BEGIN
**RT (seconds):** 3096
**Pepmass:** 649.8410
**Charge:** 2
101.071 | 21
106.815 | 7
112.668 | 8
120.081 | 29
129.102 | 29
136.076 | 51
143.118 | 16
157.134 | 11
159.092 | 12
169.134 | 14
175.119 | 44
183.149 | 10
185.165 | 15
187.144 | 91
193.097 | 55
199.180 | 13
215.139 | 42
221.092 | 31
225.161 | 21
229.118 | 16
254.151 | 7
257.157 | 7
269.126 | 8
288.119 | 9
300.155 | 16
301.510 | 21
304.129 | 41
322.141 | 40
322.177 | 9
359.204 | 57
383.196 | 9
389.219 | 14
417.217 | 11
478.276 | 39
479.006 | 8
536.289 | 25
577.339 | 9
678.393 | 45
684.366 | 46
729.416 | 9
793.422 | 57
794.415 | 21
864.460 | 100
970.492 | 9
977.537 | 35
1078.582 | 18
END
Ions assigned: 175.119 (y1), 478.276 (y4), 577.339 (y5), 678.393 (y6), 793.422 (y7), 864.460 (y8), 977.537 (y9), 1078.582 (y10), 221.092 (b2), 322.141 (b3), 257.157 (y2-NH3), 304.129 (b3-H2O), 417.217 (b4-H2O), 193.097 (a2), 187.144 (internal-TL-CO), 215.139 (internal-TL), 288.119 (internal-ADT), 300.155 (internal-LAD), 120.081 (F immonium), 136.076 (Y immonium)
First choice: GYTLADTVGFVR (prob. 0.99)
Precursor error: +0.6 ppm
Intensity explained: 64%
Cleavages seen: 8 of 11
Source protein: GTPase HflX (hflX, A0ABY6ID03)
Organism: Streptomyces peucetius
Order taken from the database: G1-Y2, G9-V11

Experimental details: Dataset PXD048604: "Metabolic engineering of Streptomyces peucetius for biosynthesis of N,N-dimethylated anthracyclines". Derived from Streptomyces peucetius subsp. caesius. The proteins had been digested by trypsin. Mass spectrometer Q Exactive HF, fragmentation HCD.